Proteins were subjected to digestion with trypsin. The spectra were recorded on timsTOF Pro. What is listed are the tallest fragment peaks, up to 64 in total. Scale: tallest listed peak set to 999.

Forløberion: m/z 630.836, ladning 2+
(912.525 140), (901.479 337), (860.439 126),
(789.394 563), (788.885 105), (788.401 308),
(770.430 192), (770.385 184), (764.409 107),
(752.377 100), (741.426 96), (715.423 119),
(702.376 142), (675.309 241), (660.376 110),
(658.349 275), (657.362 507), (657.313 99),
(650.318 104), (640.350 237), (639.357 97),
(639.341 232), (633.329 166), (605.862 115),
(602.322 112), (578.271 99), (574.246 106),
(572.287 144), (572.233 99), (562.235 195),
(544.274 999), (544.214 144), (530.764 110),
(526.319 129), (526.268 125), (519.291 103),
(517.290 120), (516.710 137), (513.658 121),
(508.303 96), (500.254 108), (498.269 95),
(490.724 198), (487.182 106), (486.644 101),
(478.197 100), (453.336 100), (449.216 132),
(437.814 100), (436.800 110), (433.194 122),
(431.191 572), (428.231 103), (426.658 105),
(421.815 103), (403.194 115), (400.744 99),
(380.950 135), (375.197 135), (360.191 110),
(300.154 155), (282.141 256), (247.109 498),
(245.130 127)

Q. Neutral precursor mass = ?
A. Computed: 1259.657 Da. Method: (m/z − 1.00728) × 2.

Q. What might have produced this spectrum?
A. MIIPTTMLLPM
Reliability: very strong

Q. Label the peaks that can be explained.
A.
245.130	b2
247.109	y2
360.191	y3
639.357	b6-H2O
657.362	b6
770.385	b7-H2O
788.401	b7
901.479	b8

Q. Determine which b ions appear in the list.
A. b2, b6, b7 and b8.

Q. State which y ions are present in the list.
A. y2 and y3.

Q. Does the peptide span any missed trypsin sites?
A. None were missed.